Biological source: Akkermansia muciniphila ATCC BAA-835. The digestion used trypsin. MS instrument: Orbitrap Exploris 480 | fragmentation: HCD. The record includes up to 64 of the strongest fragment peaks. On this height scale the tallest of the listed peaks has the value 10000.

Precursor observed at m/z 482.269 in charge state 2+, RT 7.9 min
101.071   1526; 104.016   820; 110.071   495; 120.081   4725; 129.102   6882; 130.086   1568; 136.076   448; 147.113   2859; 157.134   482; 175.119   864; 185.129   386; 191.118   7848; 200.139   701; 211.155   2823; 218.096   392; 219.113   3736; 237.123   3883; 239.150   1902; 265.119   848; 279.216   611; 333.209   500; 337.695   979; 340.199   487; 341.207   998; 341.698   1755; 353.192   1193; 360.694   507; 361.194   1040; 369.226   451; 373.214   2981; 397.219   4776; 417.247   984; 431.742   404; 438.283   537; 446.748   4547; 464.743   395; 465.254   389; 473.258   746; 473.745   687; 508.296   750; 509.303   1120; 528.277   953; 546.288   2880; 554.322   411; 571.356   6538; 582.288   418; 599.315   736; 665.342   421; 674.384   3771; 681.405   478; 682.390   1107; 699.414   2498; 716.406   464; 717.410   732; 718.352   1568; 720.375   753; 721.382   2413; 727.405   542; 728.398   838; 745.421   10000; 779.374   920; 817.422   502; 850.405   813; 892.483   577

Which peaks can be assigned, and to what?
y1 147.113, y4 417.247, y5 546.288, y6 674.384, y6(2+) 337.695, y7 745.421, y7(2+) 373.214, y8 892.483, y8(2+) 446.748, b2 219.113, b7 718.352, b8 817.422, y1-H2O 129.102, y1-NH3 130.086, y5-H2O 528.277, y7-H2O 727.405, y7-NH3 728.398, a2 191.118, prec-H2O(2+) 473.258, internal AK 200.139, imm F 120.081

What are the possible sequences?
AFAKENGVK
Est. probability: 0.99
Also possible: none in contention

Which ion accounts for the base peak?
The peak at m/z 745.421 is assigned to y7, which represents the last 7 residues (AKENGVK), charge 1+.

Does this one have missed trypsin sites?
Missed after K4; count 1.